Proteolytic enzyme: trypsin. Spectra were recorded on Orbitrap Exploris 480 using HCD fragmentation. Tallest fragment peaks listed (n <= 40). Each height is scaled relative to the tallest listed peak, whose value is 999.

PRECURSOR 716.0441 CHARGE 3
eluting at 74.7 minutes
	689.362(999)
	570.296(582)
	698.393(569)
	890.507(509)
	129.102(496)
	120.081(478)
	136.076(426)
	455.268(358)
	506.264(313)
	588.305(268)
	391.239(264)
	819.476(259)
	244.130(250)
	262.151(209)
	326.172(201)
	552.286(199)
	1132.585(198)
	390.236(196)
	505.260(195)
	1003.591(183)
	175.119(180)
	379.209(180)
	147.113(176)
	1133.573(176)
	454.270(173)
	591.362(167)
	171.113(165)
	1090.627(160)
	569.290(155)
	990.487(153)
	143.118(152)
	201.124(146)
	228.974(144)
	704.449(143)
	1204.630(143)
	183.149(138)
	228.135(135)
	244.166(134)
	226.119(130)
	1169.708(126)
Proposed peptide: FNEVNAVVLGISVDPPFSNK
Chance of being right: 0.30
Alternatives: FNEVNAVVIGISVDPPFSNK (0.30)
The I/L forms fit the peaks equally well.
Observed mass: 2145.110 Da
Assignments (first sequence): imm F 120.081, y1-H2O 129.102, y1 147.113, y2-NH3 244.130, y10²⁺ 552.286, y6 689.362, y9 990.487